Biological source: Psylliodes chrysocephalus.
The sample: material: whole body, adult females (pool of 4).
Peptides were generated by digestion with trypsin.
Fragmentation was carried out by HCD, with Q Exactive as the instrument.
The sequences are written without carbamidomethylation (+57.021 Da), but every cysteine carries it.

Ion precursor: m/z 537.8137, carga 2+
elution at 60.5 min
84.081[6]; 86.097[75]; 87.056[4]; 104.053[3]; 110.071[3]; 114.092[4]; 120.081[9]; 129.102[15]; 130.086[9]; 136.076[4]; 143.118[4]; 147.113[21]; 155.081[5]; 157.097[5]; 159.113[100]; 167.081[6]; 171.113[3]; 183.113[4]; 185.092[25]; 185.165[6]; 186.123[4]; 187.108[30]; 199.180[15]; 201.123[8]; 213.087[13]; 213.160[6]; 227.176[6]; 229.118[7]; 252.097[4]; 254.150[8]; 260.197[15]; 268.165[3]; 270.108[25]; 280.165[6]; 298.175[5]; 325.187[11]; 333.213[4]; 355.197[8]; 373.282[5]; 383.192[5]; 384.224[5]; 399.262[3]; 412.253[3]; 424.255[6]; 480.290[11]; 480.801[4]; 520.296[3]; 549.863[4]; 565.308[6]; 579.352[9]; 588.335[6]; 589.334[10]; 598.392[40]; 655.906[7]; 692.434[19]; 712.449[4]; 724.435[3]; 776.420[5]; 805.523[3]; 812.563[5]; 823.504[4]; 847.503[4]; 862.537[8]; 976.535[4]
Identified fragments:
147.113 y(1) +K
333.213 y(3) +SV
579.352 y(5) +VF
692.434 y(6) +I
805.523 y(7) +I
862.537 y(8) +G
213.087 b(2) +DP
270.108 b(3) +G
383.192 b(4) +I
129.102 y(1)-H2O
130.086 y(1)-NH3
252.097 b(3)-H2O
185.092 a(2)
355.197 a(4)
268.165 PGI internal
84.081 immonium K-NH3
86.097 immonium L/I
120.081 immonium F
Top hit: DPGIIVFSVK (confident, 99%)
Precursor error: +0.7 ppm
Share of listed intensity explained: 39%
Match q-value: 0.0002
Source protein: Uncharacterized protein (PSYICH_LOCUS5185, A0A9P0CKU1)
Protein positions: 199-208
Species: Psylliodes chrysocephalus